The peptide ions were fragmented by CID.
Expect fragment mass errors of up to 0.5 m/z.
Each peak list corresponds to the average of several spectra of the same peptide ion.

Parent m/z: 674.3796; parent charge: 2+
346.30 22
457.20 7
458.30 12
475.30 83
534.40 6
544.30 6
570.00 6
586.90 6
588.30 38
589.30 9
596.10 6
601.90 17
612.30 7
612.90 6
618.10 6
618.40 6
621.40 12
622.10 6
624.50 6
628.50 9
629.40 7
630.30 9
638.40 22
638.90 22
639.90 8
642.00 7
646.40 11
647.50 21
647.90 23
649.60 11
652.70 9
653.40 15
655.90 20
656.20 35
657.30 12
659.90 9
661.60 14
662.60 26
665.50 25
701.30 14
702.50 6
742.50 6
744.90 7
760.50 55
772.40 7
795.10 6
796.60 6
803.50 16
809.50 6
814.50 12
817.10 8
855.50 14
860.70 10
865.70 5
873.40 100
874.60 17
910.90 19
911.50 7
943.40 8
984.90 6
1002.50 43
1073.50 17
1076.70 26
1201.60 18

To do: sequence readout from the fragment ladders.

For the precursor at m/z 674.3796 in charge state 2+, the neutral mass is 1346.745 Da.

Reading the y ions from the C-terminus, with water plus a proton (19.018) as the start:
y 346.30: +327.28 = a gap of unknown composition
y 475.30: +129.00 = E
y 588.30: +113.00 = L/I
y 701.30: +113.00 = L/I
y 814.50: +113.20 = L/I
y 943.40: +128.90 = E
Intact peptide (MH+) less the final y ion: 404.35 = a gap of unknown composition

In the b series, reading runs from the N-terminus and begins at a proton (1.007):
b 534.40: +533.39 = a gap of unknown composition
b 647.50: +113.10 = L/I
b 760.50: +113.00 = L/I
b 873.40: +112.90 = L/I
b 1002.50: +129.10 = E
b 1073.50: +71.00 = A
b 1201.60: +128.10 = K/Q
Subtract the last b ion from the whole peptide (MH+, less water): 128.14 = K/Q

Partial sequence: [gap 404.35]ELLLEA(K/Q)(K/Q). L stands for leucine or isoleucine, which have the same mass.

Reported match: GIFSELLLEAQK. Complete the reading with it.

404.35 Da is GIFS, whose residues add up to 404.206.
Peptide mass: 1346.745 Da (calculated).

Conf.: firm
Labelled peaks: 346.30 = y(3); 457.20 = y(4)-H2O; 475.30 = y(4); 534.40 = b(5); 588.30 = y(5); 589.30 = y(5) iso1; 647.50 = b(6); 665.50 = p-H2O++; 701.30 = y(6); 742.50 = b(7)-H2O; 760.50 = b(7); 796.60 = y(7)-H2O; 814.50 = y(7); 855.50 = b(8)-H2O; 873.40 = b(8); 874.60 = b(8) iso1; 943.40 = y(8); 1002.50 = b(9); 1073.50 = b(10); 1201.60 = b(11)